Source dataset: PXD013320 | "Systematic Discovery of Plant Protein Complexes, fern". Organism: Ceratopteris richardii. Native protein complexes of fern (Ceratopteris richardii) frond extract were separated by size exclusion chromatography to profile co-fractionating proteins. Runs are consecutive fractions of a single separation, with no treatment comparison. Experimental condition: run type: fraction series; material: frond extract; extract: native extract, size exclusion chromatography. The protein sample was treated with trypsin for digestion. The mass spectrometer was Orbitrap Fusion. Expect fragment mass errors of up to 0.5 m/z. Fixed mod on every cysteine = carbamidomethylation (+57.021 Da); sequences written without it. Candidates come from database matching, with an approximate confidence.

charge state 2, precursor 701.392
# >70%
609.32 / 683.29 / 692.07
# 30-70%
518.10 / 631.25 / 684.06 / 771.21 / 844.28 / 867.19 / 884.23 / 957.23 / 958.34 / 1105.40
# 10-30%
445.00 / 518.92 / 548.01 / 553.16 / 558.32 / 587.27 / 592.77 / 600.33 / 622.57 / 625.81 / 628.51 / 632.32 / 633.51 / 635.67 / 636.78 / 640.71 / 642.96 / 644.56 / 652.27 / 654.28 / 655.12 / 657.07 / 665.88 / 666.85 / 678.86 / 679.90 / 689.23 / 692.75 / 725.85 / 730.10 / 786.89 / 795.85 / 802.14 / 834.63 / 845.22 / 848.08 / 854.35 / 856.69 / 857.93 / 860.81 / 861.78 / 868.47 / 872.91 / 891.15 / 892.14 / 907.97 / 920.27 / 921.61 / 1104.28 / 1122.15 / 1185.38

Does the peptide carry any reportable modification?
Yes. Mods: oxidation on M4.

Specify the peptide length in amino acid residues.
Length: 12 residues.

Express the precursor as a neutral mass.
Applying (m/z − 1.00728) × 2 yields 1400.769 Da.

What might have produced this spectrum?
ALIM[Oxidation]LNVLDLDR, probability 99%

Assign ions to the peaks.
y4: 518.10
y5: 631.25
y6: 730.10
y7: 844.28
y8: 957.23
y9: 1104.28
y10(2+): 609.32
y11(2+): 665.88
b4: 445.00
b7: 771.21
b8: 884.23
precursor-18(2+): 692.07
y4 isotope: 518.92
y5 isotope: 632.32
y7 isotope: 845.22
y8 isotope: 958.34

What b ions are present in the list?
b4, b7 and b8.

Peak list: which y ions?
y4, y5, y6, y7, y8, y9, y10 and y11.

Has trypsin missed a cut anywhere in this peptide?
Zero missed sites.

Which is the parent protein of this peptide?
lactoylglutathione lyase (KP509_31G063600, A0A8T2QYQ6), residues 153 to 164.